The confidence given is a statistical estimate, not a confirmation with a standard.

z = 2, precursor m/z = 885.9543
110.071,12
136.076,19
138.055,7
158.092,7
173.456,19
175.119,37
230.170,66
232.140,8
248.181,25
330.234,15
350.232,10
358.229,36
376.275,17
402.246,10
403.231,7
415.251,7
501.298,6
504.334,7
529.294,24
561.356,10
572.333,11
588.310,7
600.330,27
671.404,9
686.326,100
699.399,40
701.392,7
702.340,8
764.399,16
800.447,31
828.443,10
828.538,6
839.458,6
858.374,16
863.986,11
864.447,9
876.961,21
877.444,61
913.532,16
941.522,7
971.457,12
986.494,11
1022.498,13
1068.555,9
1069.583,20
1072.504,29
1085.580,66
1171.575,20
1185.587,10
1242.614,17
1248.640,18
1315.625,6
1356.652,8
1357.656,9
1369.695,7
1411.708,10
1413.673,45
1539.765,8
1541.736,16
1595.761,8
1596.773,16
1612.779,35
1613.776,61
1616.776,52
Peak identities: 136.08: Y immonium | 158.09: y1-NH3 | 175.12: y1 | 230.17: cleaved tag | 232.14: y2 | 330.23: a1 | 358.23: b1 | 415.25: b2 | 501.30: a3 | 529.29: b3 | 572.33: a4 | 600.33: b4 | 671.40: a5 | 686.33: y5 | 699.40: b5 | 800.45: b6 | 858.37: y7 | 877.44: p-NH3++ | 913.53: b7 | 971.46: y8 | 1068.56: b9-NH3 | 1072.50: y9 | 1085.58: b9 | 1171.58: y10 | 1242.61: y11 | 1248.64: b10 | 1356.65: y12 | 1357.66: y12 iso1 | 1411.71: b11 | 1413.67: y13 | 1539.77: b12 | 1596.77: b13
Peptide call: [+229.1629]-QGNAVTLGDYYQGR
Est. probability: 99%
Runners-up: none
Modified residues: a TMT 6/10/11-plex tag on the N-terminus; Chemical formula: C74[13C]4H120N21[15N]O25; Precursor error: +2.3 ppm; Share of listed intensity explained: 63%; Bonds covered: 12 of 13; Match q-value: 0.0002; Protein: Lipolysis-stimulated lipoprotein receptor (LSR, Q86X29); Position in protein: 180-193; Taxon: Homo sapiens; Stretches of unproven order: G8-D9

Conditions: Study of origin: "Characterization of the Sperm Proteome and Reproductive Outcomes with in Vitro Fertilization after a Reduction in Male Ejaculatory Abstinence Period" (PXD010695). The sample is from Homo sapiens. Recorded for this sample: material: sperm from semen; clinical group: normal. Protease used: trypsin. Run on Orbitrap Fusion, fragmented with HCD.